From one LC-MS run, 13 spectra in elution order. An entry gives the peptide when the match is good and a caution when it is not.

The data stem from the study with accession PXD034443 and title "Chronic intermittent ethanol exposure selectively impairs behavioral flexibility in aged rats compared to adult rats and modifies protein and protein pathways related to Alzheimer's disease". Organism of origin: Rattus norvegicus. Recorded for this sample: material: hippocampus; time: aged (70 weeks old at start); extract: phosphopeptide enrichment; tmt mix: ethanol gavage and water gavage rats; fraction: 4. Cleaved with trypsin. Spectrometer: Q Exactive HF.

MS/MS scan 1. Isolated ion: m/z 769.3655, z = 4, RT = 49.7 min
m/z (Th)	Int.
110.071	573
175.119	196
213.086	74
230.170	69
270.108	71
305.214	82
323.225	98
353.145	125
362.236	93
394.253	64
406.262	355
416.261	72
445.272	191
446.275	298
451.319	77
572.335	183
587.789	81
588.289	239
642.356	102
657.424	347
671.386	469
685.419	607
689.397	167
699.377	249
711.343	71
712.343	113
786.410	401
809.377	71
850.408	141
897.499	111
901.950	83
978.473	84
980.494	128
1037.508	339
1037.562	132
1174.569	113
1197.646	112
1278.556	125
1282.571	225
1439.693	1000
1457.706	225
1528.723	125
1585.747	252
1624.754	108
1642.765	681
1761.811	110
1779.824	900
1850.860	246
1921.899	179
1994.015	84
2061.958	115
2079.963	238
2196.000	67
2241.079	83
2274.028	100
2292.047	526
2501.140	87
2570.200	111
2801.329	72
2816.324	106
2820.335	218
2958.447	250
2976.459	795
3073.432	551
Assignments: [(175.119, "y1"), (416.261, "y3"), (642.356, "y5"), (699.377, "y6"), (786.410, "y7"), (980.494, "y9"), (1037.508, "y10"), (1174.569, "y11"), (587.789, "y11(2+)"), (1528.723, "y14"), (1585.747, "y15"), (1642.765, "y16"), (1779.824, "y17"), (1850.860, "y18"), (1921.899, "y19"), (2079.963, "y21"), (2292.047, "y23"), (406.262, "b1"), (1624.754, "y16-H2O"), (1761.811, "y17-H2O"), (2061.958, "y21-H2O"), (2274.028, "y23-H2O"), (572.335, "b3-H3PO4"), (685.419, "b4-H3PO4"), (897.499, "b6-H3PO4"), (1197.646, "b10-H3PO4"), (901.950, "b16-H3PO4(2+)"), (213.086, "PN(deam) internal"), (270.108, "PN(deam)G internal"), (110.071, "immonium H"), (305.214, "intact tag")]
Suggested sequence: (tmtpro)-TPS(ph)LPN(deam)GTAAHGGPEQHGGHSGPELQR, strong
PTMs: a TMTpro tag on the N-terminus, phosphorylation on S3 and deamidation on N6
Backbone bonds with an ion: 17 of 26

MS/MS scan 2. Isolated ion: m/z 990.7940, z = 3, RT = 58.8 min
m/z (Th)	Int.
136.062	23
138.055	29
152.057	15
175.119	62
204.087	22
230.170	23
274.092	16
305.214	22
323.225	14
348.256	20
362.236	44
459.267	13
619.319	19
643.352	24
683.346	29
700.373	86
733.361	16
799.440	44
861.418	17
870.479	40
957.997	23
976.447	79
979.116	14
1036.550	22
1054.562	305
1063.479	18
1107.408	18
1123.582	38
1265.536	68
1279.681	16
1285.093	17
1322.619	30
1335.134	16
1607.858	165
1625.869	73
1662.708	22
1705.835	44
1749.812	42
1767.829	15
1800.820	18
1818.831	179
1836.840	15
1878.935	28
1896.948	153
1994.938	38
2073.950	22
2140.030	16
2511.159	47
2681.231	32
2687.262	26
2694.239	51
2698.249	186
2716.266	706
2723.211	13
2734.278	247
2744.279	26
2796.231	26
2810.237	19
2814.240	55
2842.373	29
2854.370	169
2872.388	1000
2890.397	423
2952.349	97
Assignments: [(175.119, "y1"), (459.267, "y5"), (643.352, "y7"), (700.373, "y8"), (799.440, "y9"), (870.479, "y10"), (1054.562, "y12"), (1625.869, "y17"), (1994.938, "y20"), (362.236, "b1"), (619.319, "b3"), (733.361, "b4"), (861.418, "b5"), (976.447, "b6"), (1063.479, "b7"), (683.346, "y8-NH3"), (1036.550, "y12-H2O"), (1123.582, "y13-H2O"), (1279.681, "y14-H2O"), (1607.858, "y17-H2O"), (1896.948, "y20-H3PO4"), (2140.030, "y22-H3PO4"), (2511.159, "y25-H3PO4"), (1818.831, "b14-H3PO4"), (2073.950, "b17-H3PO4"), (305.214, "intact tag")]
Suggested sequence: (tmtpro)-GPC(cam)NQDSS(ph)N(deam)SLQRSPSAVGPSGGGLR, strong
PTMs: a TMTpro tag on the N-terminus, carbamidomethylation on C3, phosphorylation on S8 and deamidation on N9
Backbone bonds with an ion: 14 of 25

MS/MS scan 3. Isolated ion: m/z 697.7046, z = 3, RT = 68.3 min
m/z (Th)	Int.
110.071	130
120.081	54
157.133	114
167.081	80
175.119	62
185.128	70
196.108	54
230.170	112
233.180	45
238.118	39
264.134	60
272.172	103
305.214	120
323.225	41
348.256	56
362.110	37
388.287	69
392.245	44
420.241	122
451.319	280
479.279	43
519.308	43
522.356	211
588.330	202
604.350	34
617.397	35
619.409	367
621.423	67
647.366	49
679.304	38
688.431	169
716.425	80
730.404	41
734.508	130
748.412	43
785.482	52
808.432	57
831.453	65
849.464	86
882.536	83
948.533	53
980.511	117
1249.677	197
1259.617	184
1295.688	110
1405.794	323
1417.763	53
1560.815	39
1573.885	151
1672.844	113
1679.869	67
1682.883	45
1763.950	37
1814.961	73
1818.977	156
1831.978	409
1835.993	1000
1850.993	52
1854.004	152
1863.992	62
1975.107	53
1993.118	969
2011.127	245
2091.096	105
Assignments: [(451.319, "y1"), (522.356, "y2"), (621.423, "y3"), (734.508, "y4"), (604.350, "y8(2+)"), (420.241, "b1"), (519.308, "b2"), (679.304, "b9(2+)"), (1573.885, "y12-H3PO4"), (588.330, "b3-H2O"), (1259.617, "b9-H3PO4"), (392.245, "a1"), (2091.096, "precursor"), (305.214, "intact tag")]
Suggested sequence: (tmtpro)-DVSPT(ph)SRDN(deam)LVAK(tmtpro), moderate

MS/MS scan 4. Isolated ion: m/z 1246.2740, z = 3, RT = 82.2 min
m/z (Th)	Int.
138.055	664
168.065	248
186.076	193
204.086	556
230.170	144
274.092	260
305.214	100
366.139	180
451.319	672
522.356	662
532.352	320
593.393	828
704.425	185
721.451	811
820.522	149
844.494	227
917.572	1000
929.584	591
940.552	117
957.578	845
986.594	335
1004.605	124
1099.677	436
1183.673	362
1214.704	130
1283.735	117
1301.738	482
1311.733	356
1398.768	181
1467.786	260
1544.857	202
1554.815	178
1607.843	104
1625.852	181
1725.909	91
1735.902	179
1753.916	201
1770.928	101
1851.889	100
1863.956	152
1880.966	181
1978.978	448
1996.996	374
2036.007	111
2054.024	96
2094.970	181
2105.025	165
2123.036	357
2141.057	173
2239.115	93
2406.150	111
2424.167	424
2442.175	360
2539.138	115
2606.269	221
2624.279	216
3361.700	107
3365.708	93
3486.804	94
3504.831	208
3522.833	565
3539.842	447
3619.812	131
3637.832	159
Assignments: [(451.319, "y1"), (522.356, "y2"), (593.393, "y3"), (721.451, "y4"), (820.522, "y5"), (917.572, "y6"), (532.352, "b2"), (844.494, "b5"), (957.578, "b6"), (1183.673, "b8"), (1311.733, "b9"), (1398.768, "b10"), (1851.889, "b14"), (2094.970, "b16"), (704.425, "y4-NH3"), (986.594, "y7-H3PO4"), (1099.677, "y8-H3PO4"), (1214.704, "y9-H3PO4"), (1301.738, "y10-H3PO4"), (1544.857, "y13-H3PO4"), (940.552, "b6-NH3"), (1467.786, "b11-H3PO4"), (1554.815, "b12-H3PO4"), (1625.852, "b13-H3PO4"), (1753.916, "b14-H3PO4"), (1996.996, "b16-H3PO4"), (2054.024, "b17-H3PO4"), (2141.057, "b18-H3PO4"), (2442.175, "b21-H3PO4"), (929.584, "a6"), (1283.735, "a9"), (305.214, "intact tag")]
Suggested sequence: (tmtpro)-ARPSQLPEQSS(ph)SAQQN(deam)GSVSDIS(ph)PVQAAK(tmtpro), strong
PTMs: a TMTpro tag on the N-terminus, phosphorylation on S11, deamidation on N16, phosphorylation on S23 and a TMTpro tag on K29
Backbone bonds with an ion: 14 of 28

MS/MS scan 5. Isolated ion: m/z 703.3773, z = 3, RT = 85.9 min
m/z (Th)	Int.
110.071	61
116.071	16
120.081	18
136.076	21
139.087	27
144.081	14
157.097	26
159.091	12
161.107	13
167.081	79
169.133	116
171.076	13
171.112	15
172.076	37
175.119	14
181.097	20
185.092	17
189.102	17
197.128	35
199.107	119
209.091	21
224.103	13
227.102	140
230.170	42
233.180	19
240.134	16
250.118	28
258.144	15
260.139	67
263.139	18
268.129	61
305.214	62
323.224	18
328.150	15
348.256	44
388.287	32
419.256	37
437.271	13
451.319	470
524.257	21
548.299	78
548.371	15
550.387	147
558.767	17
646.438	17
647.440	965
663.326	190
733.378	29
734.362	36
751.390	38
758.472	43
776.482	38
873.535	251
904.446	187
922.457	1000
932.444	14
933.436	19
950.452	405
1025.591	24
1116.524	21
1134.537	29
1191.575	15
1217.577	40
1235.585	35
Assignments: [(451.319, "y1"), (550.387, "y2"), (647.440, "y3"), (776.482, "y4"), (873.535, "y5"), (437.271, "y5(2+)"), (419.256, "b1"), (548.299, "b2"), (663.326, "b3"), (734.362, "b4"), (950.452, "b6"), (1134.537, "b8"), (1235.585, "b9"), (758.472, "y4-H2O"), (932.444, "b6-H2O"), (1116.524, "b8-H2O"), (1217.577, "b9-H2O"), (922.457, "a6"), (157.097, "PS-CO internal"), (167.081, "PS-H2O internal"), (169.133, "PV-CO internal"), (171.112, "TP-CO internal"), (181.097, "TP-H2O internal"), (185.092, "PS internal"), (197.128, "PV internal"), (199.107, "TP internal"), (209.091, "PE-H2O internal"), (227.102, "PE internal"), (328.150, "TPE internal"), (120.081, "immonium F"), (305.214, "intact tag")]
Suggested sequence: (tmtpro)-NEDAS(-h2o)FPSTPEPVK(tmtpro), strong
PTMs: a TMTpro tag on the N-terminus, dehydration on S5 and a TMTpro tag on K14
Backbone bonds with an ion: 11 of 13
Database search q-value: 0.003

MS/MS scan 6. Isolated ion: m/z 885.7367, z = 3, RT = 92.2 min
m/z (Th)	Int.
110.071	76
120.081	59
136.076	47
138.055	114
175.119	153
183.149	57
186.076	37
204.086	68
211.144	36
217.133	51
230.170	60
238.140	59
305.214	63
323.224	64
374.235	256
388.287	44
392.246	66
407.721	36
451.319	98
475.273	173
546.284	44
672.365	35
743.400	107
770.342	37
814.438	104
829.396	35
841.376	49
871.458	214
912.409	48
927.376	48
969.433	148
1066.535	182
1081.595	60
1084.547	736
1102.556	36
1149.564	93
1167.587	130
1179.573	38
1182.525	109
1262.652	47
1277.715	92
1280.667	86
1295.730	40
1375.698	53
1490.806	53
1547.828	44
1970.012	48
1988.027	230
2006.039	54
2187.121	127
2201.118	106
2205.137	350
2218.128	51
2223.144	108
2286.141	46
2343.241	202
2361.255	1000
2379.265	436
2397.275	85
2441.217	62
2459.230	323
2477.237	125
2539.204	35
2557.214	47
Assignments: [(175.119, "y1"), (475.273, "y4"), (238.140, "y4(2+)"), (1182.525, "y10"), (770.342, "b5"), (841.376, "b6"), (912.409, "b7"), (969.433, "b8"), (1179.573, "b10"), (1084.547, "y10-H3PO4"), (672.365, "b5-H3PO4"), (743.400, "b6-H3PO4"), (814.438, "b7-H3PO4"), (871.458, "b8-H3PO4"), (1081.595, "b10-H3PO4"), (1375.698, "b12-H3PO4"), (305.214, "intact tag")]
Suggested sequence: (tmtpro)-S(ph)PSGGAAGPLLT(ph)PSQS(ph)LDGSRR, very weak / (tmtpro)-SPS(ph)GGAAGPLLT(ph)PSQS(ph)LDGSRR, very weak / (tmtpro)-S(ph)PSGGAAGPLLT(ph)PS(ph)QSLDGSRR, very weak / (tmtpro)-SPS(ph)GGAAGPLLT(ph)PS(ph)QSLDGSRR, very weak
The peaks do not settle the modification site.

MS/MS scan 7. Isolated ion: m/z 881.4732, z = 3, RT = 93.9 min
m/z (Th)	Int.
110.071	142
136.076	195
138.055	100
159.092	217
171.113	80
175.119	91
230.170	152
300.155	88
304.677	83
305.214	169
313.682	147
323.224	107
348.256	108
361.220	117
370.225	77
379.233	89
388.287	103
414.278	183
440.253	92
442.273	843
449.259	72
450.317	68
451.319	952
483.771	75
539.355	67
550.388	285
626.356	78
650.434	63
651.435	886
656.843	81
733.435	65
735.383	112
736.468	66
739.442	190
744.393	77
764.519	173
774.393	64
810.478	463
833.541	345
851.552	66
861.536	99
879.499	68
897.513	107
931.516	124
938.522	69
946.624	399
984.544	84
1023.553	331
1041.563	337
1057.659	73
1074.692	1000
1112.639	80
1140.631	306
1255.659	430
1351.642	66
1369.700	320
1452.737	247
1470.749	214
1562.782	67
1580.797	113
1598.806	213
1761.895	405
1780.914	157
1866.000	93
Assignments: [(451.319, "y1"), (651.435, "y3"), (764.519, "y4"), (931.516, "y5"), (442.273, "b1"), (626.356, "b3"), (313.682, "b3(2+)"), (739.442, "b4"), (370.225, "b4(2+)"), (810.478, "b5"), (897.513, "b6"), (449.259, "b6(2+)"), (984.544, "b7"), (1041.563, "b8"), (1140.631, "b9"), (1255.659, "b10"), (656.843, "b11(2+)"), (1369.700, "b12"), (1470.749, "b13"), (1598.806, "b14"), (833.541, "y5-H3PO4"), (946.624, "y6-H3PO4"), (1074.692, "y7-H3PO4"), (304.677, "b3-H2O(2+)"), (361.220, "b4-H2O(2+)"), (879.499, "b6-H2O"), (440.253, "b6-H2O(2+)"), (483.771, "b7-H2O(2+)"), (1023.553, "b8-H2O"), (1452.737, "b13-H2O"), (1580.797, "b14-H2O"), (1780.914, "b16-H3PO4"), (414.278, "a1"), (1112.639, "a9"), (110.071, "immonium H"), (305.214, "intact tag")]
Suggested sequence: (tmtpro)-HPSLASSGVN(deam)GGTQLS(ph)ILSK(tmtpro), strong
PTMs: a TMTpro tag on the N-terminus, deamidation on N10, phosphorylation on S16 and a TMTpro tag on K20
Backbone bonds with an ion: 17 of 19

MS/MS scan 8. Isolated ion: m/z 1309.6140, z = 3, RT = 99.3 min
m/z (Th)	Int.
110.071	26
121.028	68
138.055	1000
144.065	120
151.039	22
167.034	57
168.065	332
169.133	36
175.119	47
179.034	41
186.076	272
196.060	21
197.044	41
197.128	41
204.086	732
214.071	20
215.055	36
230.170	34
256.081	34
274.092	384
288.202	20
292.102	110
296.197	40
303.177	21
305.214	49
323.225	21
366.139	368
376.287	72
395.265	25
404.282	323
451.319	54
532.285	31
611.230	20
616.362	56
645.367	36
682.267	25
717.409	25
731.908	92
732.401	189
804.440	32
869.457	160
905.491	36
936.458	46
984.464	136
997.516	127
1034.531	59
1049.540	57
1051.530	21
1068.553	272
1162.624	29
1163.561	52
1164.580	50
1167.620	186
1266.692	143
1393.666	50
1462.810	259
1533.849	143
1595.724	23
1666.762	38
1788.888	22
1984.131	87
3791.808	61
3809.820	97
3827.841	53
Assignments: [(175.119, "y1"), (303.177, "y2"), (532.285, "y4"), (645.367, "y5"), (732.401, "y6"), (869.457, "y7"), (997.516, "y8"), (1068.553, "y9"), (1167.620, "y10"), (1266.692, "y11"), (1462.810, "y13"), (731.908, "y13(2+)"), (1533.849, "y14"), (404.282, "b1"), (616.362, "b3"), (717.409, "b4"), (804.440, "b5"), (905.491, "b6"), (1034.531, "b7"), (1393.666, "b10"), (1595.724, "b12"), (1666.762, "b13"), (1051.530, "y9-NH3"), (376.287, "a1"), (296.197, "PVV internal"), (395.265, "PVVV internal"), (110.071, "immonium H"), (305.214, "intact tag")]
Suggested sequence: (tmtpro)-VPDTSTEETESDASS(ph)DIEDAPVVVAQHSLTQQR selected as M+1, weak / (tmtpro)-VPDTSTEETESDAS(ph)SDIEDAPVVVAQHSLTQQR selected as M+1, weak
The peaks do not settle the modification site.

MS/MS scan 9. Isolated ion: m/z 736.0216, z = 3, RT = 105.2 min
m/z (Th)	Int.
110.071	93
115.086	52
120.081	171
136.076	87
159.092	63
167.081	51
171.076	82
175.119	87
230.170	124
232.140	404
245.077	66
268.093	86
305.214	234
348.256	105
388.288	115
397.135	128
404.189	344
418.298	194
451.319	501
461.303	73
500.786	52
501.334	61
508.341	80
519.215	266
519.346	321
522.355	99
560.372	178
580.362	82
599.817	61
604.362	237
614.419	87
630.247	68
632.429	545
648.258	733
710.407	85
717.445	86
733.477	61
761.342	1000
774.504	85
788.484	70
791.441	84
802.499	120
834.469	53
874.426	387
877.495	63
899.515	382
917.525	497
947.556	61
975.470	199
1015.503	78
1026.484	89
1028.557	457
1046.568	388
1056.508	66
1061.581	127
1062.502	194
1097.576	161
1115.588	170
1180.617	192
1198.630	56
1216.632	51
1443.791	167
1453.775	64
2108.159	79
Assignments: [(175.119, "y1"), (232.140, "y2"), (404.189, "y4"), (519.215, "y5"), (648.258, "y6"), (761.342, "y7"), (874.426, "y8"), (975.470, "y9"), (1062.502, "y10"), (418.298, "b1"), (519.346, "b2"), (632.429, "b3"), (733.477, "b4"), (1015.503, "b6"), (630.247, "y6-H2O"), (501.334, "b2-H2O"), (614.419, "b3-H2O"), (802.499, "b5-H3PO4"), (917.525, "b6-H3PO4"), (1046.568, "b7-H3PO4"), (245.077, "DE internal"), (305.214, "intact tag")]
Suggested sequence: (tmtpro)-LTLTS(ph)DESTLIEDGN(deam)GR, strong
PTMs: a TMTpro tag on the N-terminus, phosphorylation on S5 and deamidation on N15
Backbone bonds with an ion: 14 of 16

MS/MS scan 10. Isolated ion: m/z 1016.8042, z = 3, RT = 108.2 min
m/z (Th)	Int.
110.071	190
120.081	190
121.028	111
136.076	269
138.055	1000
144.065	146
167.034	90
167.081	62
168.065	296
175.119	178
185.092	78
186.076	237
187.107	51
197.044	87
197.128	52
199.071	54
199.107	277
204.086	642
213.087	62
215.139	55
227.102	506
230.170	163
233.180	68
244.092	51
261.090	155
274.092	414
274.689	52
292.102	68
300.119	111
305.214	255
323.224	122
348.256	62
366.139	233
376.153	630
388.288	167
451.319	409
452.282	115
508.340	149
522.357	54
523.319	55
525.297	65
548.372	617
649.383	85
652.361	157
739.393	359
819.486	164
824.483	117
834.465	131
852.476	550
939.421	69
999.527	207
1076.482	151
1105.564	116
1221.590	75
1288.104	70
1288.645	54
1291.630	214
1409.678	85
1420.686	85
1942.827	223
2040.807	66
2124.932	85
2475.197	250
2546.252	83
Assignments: [(376.153, "y3"), (452.282, "b1"), (523.319, "b2"), (652.361, "b3"), (739.393, "b4"), (852.476, "b5"), (1409.678, "b10"), (261.090, "y2-H2O"), (834.465, "b5-H2O"), (824.483, "a5"), (300.119, "PSD internal"), (120.081, "immonium F"), (136.076, "immonium Y"), (305.214, "intact tag")]
Suggested sequence: (tmtpro)-FAESLPSDEEGESYS(ph)K(tmtpro)EVPEM, very weak / (tmtpro)-FAESLPSDEEGES(ph)YSK(tmtpro)EVPEM, very weak / (tmtpro)-FAESLPSDEEGESY(ph)SK(tmtpro)EVPEM, very weak / (tmtpro)-FAESLPS(ph)DEEGESYSK(tmtpro)EVPEM, very weak
The peaks do not settle the modification site.

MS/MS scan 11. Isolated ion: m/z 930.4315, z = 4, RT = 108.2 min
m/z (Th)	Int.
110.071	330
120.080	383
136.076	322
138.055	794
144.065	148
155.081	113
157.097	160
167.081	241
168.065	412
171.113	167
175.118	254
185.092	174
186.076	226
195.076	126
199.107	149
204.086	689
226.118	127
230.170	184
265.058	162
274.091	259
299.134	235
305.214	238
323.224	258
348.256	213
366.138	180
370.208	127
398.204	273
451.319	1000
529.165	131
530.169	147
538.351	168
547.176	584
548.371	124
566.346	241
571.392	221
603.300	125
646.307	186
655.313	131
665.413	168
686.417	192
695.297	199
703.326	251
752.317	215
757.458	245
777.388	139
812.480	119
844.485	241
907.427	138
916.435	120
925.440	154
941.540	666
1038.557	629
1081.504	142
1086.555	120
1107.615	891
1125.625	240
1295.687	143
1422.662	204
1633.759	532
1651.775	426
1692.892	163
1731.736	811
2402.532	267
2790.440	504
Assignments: [(175.118, "y1"), (571.392, "y5"), (686.417, "y6"), (757.458, "y7"), (844.485, "y8"), (941.540, "y9"), (603.300, "y11(2+)"), (1107.615, "y11-H3PO4"), (1295.687, "y13-H3PO4"), (1692.892, "y17-H3PO4"), (305.214, "intact tag")]
Suggested sequence: (tmtpro)-RDTSSNDINGGVEPT(ph)PSNVSTPS(ph)PSADLLGLR selected as M+1, very weak / (tmtpro)-RDTSS(ph)NDINGGVEPTPSNVSTPS(ph)PSADLLGLR selected as M+1, very weak / (tmtpro)-RDTS(ph)SNDINGGVEPTPSNVSTPS(ph)PSADLLGLR selected as M+1, very weak / (tmtpro)-RDT(ph)SSNDINGGVEPTPSNVSTPS(ph)PSADLLGLR selected as M+1, very weak
The peaks do not settle the modification site.

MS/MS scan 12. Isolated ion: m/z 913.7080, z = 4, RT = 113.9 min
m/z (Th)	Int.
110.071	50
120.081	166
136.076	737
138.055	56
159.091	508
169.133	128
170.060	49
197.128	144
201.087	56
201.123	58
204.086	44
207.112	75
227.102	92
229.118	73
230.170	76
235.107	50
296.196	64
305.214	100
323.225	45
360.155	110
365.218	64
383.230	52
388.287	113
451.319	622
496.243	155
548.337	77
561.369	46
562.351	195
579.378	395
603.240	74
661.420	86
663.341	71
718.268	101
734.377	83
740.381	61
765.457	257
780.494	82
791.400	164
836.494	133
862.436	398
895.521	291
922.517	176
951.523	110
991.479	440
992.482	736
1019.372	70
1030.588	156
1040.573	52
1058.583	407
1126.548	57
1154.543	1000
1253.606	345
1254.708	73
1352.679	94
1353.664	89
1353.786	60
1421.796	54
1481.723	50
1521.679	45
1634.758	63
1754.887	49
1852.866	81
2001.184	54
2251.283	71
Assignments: [(451.319, "y1"), (579.378, "y2"), (765.457, "y3"), (383.230, "y3(2+)"), (836.494, "y4"), (951.523, "y5"), (235.107, "b2"), (780.494, "b4"), (895.521, "b5"), (1058.583, "b6"), (1254.708, "b8"), (561.369, "y2-H2O"), (562.351, "y2-NH3"), (1040.573, "b6-H2O"), (207.112, "a2"), (1030.588, "a6"), (169.133, "PV-CO internal"), (197.128, "PV internal"), (201.123, "SI internal"), (296.196, "PVV internal"), (360.155, "DPF internal"), (548.337, "K(tmtpro)D internal"), (603.240, "PFDQD internal"), (661.420, "IK(tmtpro)D internal"), (718.268, "PFDQDD internal"), (120.081, "immonium F"), (136.076, "immonium Y"), (159.091, "immonium W"), (305.214, "intact tag")]
Suggested sequence: SFIK(tmtpro)DYPVVSIEDPFDQDDWDAWQK(tmtpro), strong
PTMs: a TMTpro tag on K4 and a TMTpro tag on K25
Backbone bonds with an ion: 10 of 24
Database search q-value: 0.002

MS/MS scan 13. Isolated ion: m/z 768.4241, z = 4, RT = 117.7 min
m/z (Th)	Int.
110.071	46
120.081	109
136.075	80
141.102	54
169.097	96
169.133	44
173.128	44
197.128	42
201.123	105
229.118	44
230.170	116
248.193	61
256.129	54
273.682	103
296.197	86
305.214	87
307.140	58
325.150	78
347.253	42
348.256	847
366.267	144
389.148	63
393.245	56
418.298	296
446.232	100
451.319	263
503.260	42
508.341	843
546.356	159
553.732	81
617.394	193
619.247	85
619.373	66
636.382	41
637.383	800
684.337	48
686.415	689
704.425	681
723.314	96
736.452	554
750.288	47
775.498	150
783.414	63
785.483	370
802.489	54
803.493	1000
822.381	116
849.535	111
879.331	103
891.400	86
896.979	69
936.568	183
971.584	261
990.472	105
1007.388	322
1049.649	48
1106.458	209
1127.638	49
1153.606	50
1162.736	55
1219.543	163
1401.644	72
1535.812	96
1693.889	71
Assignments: [(451.319, "y1"), (508.341, "y2"), (637.383, "y3"), (736.452, "y4"), (849.535, "y5"), (936.568, "y6"), (1049.649, "y7"), (1162.736, "y8"), (418.298, "b1"), (546.356, "b2"), (617.394, "b3"), (704.425, "b4"), (803.493, "b5"), (971.584, "b7"), (619.373, "y3-H2O"), (686.415, "b4-H2O"), (785.483, "b5-H2O"), (1127.638, "b9-H3PO4"), (775.498, "a5"), (141.102, "PA-CO internal"), (169.097, "PA internal"), (169.133, "VP-CO internal"), (173.128, "LS-CO internal"), (197.128, "VP internal"), (201.123, "LS internal"), (229.118, "VE internal"), (256.129, "PAS internal"), (389.148, "MEQ internal"), (619.247, "PASS(ph)PV internal"), (684.337, "PVMEQV internal"), (305.214, "intact tag")]
Suggested sequence: (tmtpro)-IQASVPASS(ph)PVMEQVLLSLVEGK(tmtpro), moderate / (tmtpro)-IQASVPAS(ph)SPVMEQVLLSLVEGK(tmtpro), very weak
The peaks do not settle the modification site.